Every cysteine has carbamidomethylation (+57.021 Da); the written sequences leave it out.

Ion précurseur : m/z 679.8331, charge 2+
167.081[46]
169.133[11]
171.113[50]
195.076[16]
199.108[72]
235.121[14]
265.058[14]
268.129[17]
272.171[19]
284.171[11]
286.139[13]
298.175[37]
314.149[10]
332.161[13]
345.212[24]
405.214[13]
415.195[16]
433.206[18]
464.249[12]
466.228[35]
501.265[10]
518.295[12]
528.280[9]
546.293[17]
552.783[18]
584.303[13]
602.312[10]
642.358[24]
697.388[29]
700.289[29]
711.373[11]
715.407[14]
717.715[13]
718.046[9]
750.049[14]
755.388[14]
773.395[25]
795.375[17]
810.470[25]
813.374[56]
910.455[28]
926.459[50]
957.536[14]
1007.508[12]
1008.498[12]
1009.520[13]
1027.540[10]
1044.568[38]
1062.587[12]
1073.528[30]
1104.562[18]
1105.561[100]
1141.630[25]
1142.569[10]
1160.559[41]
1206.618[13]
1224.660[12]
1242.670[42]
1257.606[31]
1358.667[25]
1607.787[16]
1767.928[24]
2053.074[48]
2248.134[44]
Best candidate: TPSFIITSS(ph)PTK
Confidence: moderate
Competing matches: TPSFIITS(ph)SPTK (very weak)
These differ only in where the modification sits.
Source protein: Palmdelphin isoform X1 (palmdb, A0A6P6JF50); Position in protein: 668-679; Neutral mass: 1357.652 Da
Annotated peaks (first sequence): y3 = 345.212; y6 = 700.289; y7 = 813.374; y8 = 926.459; y9 = 1073.528; y10 = 1160.559; y11 = 1257.606; b2 = 199.108; b3 = 286.139; b4 = 433.206; b5 = 546.293; y5-H3PO4 = 501.265; y6-H3PO4 = 602.312; y10-H3PO4 = 1062.587; b3-H2O = 268.129; b4-H2O = 415.195; b5-H2O = 528.280; a2 = 171.113; a4 = 405.214; a5 = 518.295; p = 1358.667; internal PSF-H2O = 314.149; internal PSF = 332.161

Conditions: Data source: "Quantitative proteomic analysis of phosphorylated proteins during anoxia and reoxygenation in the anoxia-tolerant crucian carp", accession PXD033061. Source species: Carassius carassius. Brain tissue lysed, acetone-precipitated, reduced, alkylated and trypsin-digested; phosphopeptides enriched on TiO2; nano-LC C18 50 cm, 180 min gradient; Q Exactive data-dependent top-10 HCD, label-free quantitation. The sample: material: brain; extract: phosphopeptides (TiO2 enrichment). The proteins were cleaved with trypsin. Measurements were performed with Q Exactive as the instrument.